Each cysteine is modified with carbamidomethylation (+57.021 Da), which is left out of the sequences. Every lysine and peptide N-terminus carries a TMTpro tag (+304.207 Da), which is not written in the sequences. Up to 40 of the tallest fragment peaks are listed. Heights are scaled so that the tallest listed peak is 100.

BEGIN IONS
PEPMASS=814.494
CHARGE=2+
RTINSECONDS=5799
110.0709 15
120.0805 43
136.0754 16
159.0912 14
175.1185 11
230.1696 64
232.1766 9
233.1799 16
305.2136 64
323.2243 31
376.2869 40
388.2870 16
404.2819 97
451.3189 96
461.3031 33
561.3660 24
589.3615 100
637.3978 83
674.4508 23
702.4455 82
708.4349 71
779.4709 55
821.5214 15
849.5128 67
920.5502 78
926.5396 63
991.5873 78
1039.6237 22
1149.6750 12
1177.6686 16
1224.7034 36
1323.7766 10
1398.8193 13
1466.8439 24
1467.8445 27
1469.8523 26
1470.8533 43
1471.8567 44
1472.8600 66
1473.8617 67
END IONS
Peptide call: VGQIFAAWK
Reliability: 70%
Next best: VGQLFAAWK, 30%
Ion assignments, assuming the first:
| m/z | ion |
|---|---|
| 120.0805 | immonium F |
| 159.0912 | immonium W |
| 305.2136 | cleaved tag |
| 376.2869 | a1 |
| 404.2819 | b1 |
| 451.3189 | y1 |
| 461.3031 | b2 |
| 561.3660 | a3 |
| 589.3615 | b3 |
| 637.3978 | y2 |
| 674.4508 | a4 |
| 702.4455 | b4 |
| 708.4349 | y3 |
| 779.4709 | y4 |
| 821.5214 | a5 |
| 849.5128 | b5 |
| 920.5502 | b6 |
| 926.5396 | y5 |
| 991.5873 | b7 |
| 1039.6237 | y6 |
| 1149.6750 | a8 |
| 1177.6686 | b8 |
| 1224.7034 | y8 |

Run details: Taxon: Homo sapiens. Digestion enzyme: trypsin. Instrument: Orbitrap Exploris 480 (fragmentation by HCD).